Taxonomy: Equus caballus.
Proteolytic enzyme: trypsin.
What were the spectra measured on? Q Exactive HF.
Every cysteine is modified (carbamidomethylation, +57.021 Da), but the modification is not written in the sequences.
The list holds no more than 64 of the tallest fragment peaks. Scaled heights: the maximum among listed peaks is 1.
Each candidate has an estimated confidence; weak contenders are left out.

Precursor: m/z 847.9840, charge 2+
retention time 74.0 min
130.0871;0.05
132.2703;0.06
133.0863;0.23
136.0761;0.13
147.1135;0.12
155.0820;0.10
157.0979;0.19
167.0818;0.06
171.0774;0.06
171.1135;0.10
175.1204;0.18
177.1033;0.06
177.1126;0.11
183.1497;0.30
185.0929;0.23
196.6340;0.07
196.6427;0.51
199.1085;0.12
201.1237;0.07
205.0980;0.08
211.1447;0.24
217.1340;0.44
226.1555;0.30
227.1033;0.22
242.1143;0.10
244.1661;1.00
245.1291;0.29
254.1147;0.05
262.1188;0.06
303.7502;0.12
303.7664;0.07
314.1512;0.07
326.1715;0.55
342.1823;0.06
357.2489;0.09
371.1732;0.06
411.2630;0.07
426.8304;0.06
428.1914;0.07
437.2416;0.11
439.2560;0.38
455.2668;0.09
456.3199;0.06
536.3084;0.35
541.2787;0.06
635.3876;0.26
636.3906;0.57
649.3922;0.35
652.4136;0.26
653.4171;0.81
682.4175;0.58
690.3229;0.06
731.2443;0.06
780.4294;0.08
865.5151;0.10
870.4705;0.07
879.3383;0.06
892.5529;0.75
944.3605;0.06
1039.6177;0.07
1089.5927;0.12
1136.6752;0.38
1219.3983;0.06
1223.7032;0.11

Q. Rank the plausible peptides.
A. {"IGFGPSPFPLPEVLPK": 0.99}

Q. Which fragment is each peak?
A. 130.0871 (y1-NH3); 147.1135 (y1); 171.1135 (b2); 226.1555 (y2-H2O); 242.1143 (internal GPS); 244.1661 (y2); 262.1188 (internal GFG); 326.1715 (internal PEV); 342.1823 (internal PFP); 357.2489 (y3); 437.2416 (internal PLPE); 439.2560 (internal LPEV); 455.2668 (internal PFPL); 456.3199 (y4); 536.3084 (internal PLPEV); 541.2787 (b6-H2O); 649.3922 (internal PLPEVL); 682.4175 (y6); 892.5529 (y8); 1039.6177 (y9); 1136.6752 (y10); 1223.7032 (y11)

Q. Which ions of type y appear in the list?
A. y1, y2, y3, y4, y6, y8, y9, y10 and y11.